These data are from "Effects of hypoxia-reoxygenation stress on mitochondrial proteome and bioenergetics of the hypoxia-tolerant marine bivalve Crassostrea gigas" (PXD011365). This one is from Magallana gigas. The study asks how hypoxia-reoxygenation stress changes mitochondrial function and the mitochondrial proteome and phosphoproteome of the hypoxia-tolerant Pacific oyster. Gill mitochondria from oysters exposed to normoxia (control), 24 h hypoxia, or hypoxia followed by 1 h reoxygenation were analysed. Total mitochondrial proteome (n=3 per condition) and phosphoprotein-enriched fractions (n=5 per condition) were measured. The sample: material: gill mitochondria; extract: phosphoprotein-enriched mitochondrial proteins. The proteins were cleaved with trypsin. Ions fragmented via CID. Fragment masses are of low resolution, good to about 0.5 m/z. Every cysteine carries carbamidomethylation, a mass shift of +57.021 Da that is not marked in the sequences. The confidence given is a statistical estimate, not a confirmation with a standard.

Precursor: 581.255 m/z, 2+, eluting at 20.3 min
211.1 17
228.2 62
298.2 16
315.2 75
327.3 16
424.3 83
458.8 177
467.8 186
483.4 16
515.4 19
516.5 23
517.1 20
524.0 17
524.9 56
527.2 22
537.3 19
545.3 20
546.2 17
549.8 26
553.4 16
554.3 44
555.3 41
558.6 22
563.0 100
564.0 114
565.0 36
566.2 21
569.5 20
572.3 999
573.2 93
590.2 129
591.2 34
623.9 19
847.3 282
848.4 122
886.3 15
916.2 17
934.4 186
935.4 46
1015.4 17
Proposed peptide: INSPCPGCEK
Chance of being right: 99%
Modified residues: only the fixed ones; Formula: C46H76N14O17S2; Monoisotopic mass: 1160.4954 Da; Explained intensity: 78%; Bond coverage: 6 of 9; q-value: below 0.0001; Observed mass: 1160.495 Da; Stretches of unproven order: P4-C5, P6-C8
Peak labels:
211.1 17 b2-NH3
228.2 62 b2
298.2 16 ?
315.2 75 b3
327.3 16 ?
424.3 83 y7++
458.8 177 y8-H2O++
467.8 186 y8++
483.4 16 ?
515.4 19 ?
516.5 23 ?
517.1 20 ?
524.0 17 ?
524.9 56 y9++
527.2 22 ?
537.3 19 ?
545.3 20 ?
546.2 17 ?
549.8 26 ?
553.4 16 ?
554.3 44 b5-H2O
555.3 41 ?
558.6 22 ?
563.0 100 ?
564.0 114 ?
565.0 36 ?
566.2 21 ?
569.5 20 ?
572.3 999 parent-H2O++
573.2 93 ?
590.2 129 y5
591.2 34 y5 M+1
623.9 19 ?
847.3 282 y7
848.4 122 y7 M+1
886.3 15 b8
916.2 17 ?
934.4 186 y8
935.4 46 y8 M+1
1015.4 17 b9